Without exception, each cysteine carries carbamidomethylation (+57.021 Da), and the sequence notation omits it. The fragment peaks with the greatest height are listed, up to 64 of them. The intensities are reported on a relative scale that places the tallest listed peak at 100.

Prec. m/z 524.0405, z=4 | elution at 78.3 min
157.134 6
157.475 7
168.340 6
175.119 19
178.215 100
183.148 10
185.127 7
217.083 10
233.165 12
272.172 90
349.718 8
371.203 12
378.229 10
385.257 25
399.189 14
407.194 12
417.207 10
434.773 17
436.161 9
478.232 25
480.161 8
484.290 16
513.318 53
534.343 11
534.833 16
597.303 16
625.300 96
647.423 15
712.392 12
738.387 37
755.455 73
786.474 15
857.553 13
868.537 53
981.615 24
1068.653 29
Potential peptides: {"KYDAFLASESLIK[+114.0429]QIPR": "confident"}
PTMs: a diglycine remnant of ubiquitin on K13
Calculated mass: 2092.1317 Da
Precursor mass error: +0.6 ppm
Bond coverage: 12 of 16
Protein match: Large ribosomal subunit protein uL1 (RPL10A, P62906)
Organism: Homo sapiens
Observed mass: 2092.133 Da
Stretches of unproven order: K1-D3, A7-E9
Fragment matches:
175.119,y1
217.083,int SE
272.172,y2
371.203,int K[+114.0429]Q
378.229,y5(2+)
385.257,y3
407.194,b3
434.773,y6(2+)
478.232,b4
484.290,int IK[+114.0429]Q
513.318,y4
534.833,y8(2+)
597.303,a5
625.300,b5
738.387,b6
755.455,y5
868.537,y6
981.615,y7
1068.653,y8

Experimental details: Derived from Homo sapiens. Experimental condition: strain: HEK293T; material: cells; genotype: mysterin RZ finger mutant (H4509A) overexpression; extract: K-ε-GG ubiquitin remnant peptide enrichment. The sample was digested using trypsin. For these measurements the instrument was Orbitrap Fusion Lumos and fragmentation was done by HCD.